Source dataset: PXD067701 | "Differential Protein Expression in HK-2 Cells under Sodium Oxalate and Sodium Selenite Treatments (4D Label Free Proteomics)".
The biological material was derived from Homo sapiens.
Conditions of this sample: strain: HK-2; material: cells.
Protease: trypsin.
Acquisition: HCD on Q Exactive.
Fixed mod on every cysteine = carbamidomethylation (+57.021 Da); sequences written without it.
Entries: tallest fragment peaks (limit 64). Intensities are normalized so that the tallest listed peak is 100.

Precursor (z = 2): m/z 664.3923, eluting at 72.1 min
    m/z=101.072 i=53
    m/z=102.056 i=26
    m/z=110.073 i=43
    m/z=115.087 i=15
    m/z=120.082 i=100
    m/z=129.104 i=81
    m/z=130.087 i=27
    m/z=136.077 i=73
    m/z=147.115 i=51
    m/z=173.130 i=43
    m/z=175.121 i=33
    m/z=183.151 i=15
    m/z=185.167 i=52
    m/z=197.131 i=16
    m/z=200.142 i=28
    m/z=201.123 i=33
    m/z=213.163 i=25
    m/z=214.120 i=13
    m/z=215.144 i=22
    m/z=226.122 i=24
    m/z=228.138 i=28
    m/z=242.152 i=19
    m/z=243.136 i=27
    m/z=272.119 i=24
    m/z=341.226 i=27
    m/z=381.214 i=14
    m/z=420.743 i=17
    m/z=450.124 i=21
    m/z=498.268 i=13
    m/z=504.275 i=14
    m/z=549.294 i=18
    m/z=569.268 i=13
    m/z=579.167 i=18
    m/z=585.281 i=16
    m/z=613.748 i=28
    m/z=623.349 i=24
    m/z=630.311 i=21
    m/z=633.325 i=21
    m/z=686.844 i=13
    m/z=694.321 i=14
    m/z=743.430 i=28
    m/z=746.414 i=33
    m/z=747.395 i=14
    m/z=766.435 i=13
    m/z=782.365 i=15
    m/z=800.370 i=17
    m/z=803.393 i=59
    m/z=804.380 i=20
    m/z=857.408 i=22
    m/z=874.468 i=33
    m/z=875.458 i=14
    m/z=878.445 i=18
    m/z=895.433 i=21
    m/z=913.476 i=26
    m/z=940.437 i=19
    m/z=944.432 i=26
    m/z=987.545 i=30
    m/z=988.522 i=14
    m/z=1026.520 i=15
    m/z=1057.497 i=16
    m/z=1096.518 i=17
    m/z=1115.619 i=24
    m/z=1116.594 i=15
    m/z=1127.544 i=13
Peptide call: IVQLQIEDLTR, confident
PTMs: none | Formula: C58H102N16O19 | Precursor mass error: +14.5 ppm | Share of listed intensity explained: 23% | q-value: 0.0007 | Protein match: Splicing factor 1 (SF1, Q15637) | Observed mass: 1326.770 Da
Peak identities: [(101.072, "imm. Q"), (102.056, "imm. E"), (175.121, "y1"), (185.167, "a2"), (213.163, "b2"), (341.226, "b3"), (504.275, "y4"), (549.294, "y9-18^2"), (633.325, "y5"), (746.414, "y6"), (874.468, "y7"), (987.545, "y8"), (1115.619, "y9")]